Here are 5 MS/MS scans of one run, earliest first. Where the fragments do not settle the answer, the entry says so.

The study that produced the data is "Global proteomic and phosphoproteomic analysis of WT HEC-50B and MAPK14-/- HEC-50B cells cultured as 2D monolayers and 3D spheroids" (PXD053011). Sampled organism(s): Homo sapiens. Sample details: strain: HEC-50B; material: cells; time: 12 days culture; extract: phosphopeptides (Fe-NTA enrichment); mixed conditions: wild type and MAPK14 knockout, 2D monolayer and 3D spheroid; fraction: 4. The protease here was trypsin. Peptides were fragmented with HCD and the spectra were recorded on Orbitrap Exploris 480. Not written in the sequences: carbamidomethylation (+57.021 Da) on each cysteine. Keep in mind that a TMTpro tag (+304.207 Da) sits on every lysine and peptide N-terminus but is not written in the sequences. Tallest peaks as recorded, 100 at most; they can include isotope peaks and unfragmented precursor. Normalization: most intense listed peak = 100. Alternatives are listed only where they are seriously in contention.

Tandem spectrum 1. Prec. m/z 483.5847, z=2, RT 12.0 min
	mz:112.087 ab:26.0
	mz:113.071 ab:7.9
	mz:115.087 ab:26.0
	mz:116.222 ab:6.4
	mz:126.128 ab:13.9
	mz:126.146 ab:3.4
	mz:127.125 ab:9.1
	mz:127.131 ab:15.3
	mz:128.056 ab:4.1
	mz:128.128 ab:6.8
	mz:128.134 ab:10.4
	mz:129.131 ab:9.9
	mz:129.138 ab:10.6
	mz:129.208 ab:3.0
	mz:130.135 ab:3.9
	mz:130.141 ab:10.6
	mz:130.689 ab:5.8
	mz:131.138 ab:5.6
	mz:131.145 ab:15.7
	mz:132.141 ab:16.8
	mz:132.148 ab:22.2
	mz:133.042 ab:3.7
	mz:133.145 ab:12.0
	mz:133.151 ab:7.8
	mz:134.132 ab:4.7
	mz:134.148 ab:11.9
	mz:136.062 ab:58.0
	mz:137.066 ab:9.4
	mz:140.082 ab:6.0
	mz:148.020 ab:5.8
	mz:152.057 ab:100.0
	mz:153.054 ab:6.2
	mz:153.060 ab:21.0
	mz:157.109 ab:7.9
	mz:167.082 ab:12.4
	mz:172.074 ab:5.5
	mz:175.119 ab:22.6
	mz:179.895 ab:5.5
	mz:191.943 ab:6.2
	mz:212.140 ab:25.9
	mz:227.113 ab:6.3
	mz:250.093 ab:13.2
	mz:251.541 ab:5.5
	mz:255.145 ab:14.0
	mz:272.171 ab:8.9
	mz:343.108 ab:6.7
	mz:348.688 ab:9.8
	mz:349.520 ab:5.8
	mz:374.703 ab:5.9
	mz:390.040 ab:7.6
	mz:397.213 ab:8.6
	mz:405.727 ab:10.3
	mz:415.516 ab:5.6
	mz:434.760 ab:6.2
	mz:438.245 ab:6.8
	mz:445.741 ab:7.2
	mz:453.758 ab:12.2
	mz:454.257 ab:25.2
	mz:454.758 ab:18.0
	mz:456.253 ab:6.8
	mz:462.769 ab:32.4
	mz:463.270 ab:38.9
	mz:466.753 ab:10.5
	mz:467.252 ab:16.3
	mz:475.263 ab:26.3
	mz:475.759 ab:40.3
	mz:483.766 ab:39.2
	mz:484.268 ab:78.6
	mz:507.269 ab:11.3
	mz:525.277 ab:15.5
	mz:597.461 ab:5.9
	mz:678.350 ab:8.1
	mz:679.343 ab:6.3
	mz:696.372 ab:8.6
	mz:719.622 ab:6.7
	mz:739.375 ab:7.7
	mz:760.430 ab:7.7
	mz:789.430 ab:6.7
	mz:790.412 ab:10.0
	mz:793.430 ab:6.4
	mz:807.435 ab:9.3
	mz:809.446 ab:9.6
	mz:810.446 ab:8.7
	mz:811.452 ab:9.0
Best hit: no peptide assigned
Precursor neutral mass: 965.155 Da

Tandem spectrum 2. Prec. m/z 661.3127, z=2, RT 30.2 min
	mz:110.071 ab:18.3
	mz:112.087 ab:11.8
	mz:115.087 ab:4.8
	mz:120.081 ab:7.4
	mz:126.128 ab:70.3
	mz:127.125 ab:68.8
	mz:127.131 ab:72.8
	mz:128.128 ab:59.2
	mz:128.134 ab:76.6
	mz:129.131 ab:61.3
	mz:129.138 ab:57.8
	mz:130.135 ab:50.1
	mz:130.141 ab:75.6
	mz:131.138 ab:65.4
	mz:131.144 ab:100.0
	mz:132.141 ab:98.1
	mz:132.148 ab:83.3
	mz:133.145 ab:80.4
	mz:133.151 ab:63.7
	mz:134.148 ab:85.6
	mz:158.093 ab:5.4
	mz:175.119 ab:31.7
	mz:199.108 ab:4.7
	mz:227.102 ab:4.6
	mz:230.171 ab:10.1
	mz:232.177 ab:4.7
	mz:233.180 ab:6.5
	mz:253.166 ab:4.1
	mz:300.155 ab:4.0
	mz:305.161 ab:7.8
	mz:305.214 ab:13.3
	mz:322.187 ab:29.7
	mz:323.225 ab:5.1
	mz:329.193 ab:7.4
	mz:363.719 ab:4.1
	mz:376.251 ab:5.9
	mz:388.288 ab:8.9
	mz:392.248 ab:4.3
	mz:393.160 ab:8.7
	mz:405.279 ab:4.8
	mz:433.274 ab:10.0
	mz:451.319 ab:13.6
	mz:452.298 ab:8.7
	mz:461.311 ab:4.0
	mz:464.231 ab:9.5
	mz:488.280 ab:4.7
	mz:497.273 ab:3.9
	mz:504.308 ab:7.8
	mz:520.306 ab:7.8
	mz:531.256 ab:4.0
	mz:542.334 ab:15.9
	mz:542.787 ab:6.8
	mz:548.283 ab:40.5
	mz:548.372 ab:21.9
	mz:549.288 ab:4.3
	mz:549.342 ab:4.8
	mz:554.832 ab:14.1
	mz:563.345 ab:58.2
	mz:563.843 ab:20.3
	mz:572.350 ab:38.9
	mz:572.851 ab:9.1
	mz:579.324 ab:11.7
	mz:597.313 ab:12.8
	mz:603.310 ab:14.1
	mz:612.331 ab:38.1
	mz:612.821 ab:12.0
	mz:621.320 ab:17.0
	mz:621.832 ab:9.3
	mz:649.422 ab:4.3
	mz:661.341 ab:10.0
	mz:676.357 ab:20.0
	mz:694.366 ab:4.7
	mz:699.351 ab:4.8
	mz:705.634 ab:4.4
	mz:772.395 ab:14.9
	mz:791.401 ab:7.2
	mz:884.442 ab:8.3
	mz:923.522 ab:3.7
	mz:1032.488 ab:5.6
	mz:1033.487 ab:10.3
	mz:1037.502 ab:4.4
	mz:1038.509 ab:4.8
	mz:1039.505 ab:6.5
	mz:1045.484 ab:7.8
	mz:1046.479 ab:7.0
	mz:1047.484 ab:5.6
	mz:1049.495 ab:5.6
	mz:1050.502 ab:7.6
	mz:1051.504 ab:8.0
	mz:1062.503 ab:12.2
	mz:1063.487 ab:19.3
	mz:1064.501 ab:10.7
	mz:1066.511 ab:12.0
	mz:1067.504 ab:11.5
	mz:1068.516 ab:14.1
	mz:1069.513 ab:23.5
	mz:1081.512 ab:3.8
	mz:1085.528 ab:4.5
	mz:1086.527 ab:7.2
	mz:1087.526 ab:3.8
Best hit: QSSS[Phospho]PEFR, tentative; QSS[Phospho]SPEFR, doubtful
Too few site-determining ions to place the modification firmly.
Precursor neutral mass: 1320.611 Da
Peak annotations (top candidate): 112.087 is Imm-R-NH3 | 120.081 is Imm-F | 126.128 is tag reporter | 127.125 is tag reporter | 127.131 is tag reporter | 128.128 is tag reporter | 128.134 is tag reporter | 129.131 is tag reporter | 129.138 is tag reporter | 130.135 is tag reporter | 130.141 is tag reporter | 131.138 is tag reporter | 131.144 is tag reporter | 132.141 is tag reporter | 132.148 is tag reporter | 133.145 is tag reporter | 133.151 is tag reporter | 134.148 is tag reporter | 158.093 is y1-NH3+ | 175.119 is y1+ | 305.161 is y2-NH3+ | 305.214 is cleaved tag | 322.187 is y2+ | 405.279 is a1+ | 433.274 is b1+ | 520.306 is b2+ | 531.256 is y4-NH3+ | 548.283 is y4+ | 549.288 is y4+ M+1 | 676.357 is b4-H3PO4+

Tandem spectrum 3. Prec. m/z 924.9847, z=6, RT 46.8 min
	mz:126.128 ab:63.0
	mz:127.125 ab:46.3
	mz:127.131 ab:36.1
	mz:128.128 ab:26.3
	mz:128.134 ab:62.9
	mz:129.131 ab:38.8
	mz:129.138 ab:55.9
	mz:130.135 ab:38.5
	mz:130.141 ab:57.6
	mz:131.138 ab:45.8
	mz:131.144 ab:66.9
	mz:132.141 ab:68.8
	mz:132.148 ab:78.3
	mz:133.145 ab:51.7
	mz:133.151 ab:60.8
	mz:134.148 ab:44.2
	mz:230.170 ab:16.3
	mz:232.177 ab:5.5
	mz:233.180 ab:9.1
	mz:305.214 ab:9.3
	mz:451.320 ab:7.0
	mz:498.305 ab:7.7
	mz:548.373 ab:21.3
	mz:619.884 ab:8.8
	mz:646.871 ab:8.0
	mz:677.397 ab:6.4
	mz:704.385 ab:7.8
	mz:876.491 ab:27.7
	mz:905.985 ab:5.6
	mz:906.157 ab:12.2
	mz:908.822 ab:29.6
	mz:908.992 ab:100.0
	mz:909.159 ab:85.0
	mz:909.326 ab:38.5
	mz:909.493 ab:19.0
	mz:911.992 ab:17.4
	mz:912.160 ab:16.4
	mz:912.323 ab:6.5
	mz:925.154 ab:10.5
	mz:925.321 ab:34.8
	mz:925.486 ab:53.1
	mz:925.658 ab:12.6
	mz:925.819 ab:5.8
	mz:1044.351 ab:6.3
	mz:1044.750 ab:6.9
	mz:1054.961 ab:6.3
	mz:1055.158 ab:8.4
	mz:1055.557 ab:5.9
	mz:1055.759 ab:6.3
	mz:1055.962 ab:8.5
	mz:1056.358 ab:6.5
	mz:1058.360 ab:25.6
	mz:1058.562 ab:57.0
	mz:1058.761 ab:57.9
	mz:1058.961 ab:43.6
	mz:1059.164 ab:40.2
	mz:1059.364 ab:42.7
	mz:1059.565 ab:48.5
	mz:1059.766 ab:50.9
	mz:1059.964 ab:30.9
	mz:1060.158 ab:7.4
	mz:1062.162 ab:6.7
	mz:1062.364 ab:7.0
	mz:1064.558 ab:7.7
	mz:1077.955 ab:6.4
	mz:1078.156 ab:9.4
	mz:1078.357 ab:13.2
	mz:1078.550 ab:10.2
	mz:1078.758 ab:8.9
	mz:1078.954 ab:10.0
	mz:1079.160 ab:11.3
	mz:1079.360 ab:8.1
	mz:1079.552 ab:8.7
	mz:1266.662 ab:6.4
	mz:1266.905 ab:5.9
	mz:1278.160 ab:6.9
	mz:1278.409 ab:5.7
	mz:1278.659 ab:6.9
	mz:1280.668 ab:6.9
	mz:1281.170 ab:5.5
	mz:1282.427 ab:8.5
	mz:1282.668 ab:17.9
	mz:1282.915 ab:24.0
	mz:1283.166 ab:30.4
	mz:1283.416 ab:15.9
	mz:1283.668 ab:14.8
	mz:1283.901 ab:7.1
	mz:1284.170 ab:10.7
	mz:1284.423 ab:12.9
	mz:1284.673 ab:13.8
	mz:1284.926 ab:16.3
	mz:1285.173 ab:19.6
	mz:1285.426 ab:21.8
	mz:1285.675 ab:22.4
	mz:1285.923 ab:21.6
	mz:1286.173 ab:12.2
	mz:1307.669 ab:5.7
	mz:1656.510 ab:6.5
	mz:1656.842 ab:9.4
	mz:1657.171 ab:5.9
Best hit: unidentified
Precursor neutral mass: 5543.865 Da

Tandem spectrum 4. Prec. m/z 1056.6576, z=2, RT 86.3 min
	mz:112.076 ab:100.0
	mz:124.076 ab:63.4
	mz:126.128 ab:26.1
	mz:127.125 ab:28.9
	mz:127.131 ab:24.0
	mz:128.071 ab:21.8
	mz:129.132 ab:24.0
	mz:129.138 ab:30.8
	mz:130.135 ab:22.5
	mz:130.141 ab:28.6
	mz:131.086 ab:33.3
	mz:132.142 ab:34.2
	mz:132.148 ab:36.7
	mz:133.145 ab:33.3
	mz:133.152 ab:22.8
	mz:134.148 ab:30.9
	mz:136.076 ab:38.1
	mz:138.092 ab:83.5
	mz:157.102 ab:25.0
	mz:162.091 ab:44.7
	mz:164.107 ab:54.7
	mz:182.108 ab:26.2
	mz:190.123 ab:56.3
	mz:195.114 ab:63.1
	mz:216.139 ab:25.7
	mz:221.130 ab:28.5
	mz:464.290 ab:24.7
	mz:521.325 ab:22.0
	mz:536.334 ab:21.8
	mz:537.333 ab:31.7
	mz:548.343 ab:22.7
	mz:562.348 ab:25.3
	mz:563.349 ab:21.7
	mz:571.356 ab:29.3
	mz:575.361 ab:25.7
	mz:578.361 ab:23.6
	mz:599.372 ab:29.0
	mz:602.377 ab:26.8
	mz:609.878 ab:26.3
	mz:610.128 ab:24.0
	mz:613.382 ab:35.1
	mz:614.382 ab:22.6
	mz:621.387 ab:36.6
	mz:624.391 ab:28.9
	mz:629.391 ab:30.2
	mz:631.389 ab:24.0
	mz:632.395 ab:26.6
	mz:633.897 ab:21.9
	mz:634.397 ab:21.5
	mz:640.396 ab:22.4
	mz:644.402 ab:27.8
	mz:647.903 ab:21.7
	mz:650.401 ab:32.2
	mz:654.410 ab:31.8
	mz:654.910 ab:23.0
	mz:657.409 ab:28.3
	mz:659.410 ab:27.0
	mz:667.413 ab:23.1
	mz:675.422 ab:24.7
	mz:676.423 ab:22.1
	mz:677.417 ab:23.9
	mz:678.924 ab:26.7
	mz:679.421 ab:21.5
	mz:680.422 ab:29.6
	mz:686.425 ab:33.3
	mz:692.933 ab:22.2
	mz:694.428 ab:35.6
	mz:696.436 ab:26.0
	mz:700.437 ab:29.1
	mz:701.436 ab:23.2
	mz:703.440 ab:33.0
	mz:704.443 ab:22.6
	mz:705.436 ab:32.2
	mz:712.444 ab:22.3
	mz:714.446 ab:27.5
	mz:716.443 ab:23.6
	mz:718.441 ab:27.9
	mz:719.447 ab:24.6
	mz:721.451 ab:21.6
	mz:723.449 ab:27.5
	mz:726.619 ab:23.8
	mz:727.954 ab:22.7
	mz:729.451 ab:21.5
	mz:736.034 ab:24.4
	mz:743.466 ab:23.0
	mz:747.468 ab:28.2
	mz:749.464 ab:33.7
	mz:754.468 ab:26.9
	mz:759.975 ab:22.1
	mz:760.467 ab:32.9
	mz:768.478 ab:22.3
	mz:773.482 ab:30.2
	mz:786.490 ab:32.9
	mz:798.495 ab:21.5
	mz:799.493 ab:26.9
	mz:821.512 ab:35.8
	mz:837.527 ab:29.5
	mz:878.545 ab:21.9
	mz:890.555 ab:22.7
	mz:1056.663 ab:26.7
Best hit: none found
Precursor neutral mass: 2111.301 Da

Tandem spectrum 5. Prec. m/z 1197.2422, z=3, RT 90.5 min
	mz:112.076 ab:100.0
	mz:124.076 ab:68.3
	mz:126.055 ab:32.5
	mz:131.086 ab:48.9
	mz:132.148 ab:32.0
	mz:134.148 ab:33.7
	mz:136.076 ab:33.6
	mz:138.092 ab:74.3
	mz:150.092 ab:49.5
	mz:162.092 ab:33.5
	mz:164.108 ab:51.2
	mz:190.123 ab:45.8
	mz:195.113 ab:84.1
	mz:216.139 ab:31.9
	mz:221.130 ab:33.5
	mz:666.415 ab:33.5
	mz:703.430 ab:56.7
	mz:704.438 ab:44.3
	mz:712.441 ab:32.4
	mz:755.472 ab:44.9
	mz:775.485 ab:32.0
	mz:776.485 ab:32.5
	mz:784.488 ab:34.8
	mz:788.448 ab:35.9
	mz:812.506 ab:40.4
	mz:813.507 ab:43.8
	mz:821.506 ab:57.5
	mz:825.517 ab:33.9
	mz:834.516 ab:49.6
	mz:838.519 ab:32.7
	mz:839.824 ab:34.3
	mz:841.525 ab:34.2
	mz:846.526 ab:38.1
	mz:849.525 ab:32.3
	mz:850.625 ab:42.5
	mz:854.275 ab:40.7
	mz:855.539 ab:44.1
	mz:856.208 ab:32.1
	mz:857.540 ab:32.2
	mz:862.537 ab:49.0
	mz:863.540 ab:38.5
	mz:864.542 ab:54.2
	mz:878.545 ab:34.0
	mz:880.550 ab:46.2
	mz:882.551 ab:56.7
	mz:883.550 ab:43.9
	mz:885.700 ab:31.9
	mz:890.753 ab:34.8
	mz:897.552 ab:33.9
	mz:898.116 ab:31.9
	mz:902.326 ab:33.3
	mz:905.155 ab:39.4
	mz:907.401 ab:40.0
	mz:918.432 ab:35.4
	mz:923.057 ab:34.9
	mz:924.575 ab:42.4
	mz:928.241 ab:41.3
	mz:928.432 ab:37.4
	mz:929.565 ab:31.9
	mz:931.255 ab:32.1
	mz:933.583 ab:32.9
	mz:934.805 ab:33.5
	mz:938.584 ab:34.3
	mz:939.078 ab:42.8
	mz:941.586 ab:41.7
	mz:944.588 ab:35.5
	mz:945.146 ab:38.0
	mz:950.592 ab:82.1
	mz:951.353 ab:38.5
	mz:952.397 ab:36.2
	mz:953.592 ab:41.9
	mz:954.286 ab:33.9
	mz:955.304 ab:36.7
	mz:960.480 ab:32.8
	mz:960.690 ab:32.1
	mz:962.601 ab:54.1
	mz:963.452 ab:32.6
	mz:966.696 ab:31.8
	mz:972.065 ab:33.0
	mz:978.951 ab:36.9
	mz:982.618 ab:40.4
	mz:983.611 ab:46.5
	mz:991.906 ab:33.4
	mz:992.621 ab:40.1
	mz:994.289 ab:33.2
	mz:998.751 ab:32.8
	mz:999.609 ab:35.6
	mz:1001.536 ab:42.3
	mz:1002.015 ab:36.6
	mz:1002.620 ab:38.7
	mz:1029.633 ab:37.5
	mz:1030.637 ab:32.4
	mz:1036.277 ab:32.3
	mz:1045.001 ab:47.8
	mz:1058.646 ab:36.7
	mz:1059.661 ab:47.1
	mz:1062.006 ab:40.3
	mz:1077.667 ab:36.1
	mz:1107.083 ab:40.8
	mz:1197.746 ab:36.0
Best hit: unknown
Precursor neutral mass: 3588.705 Da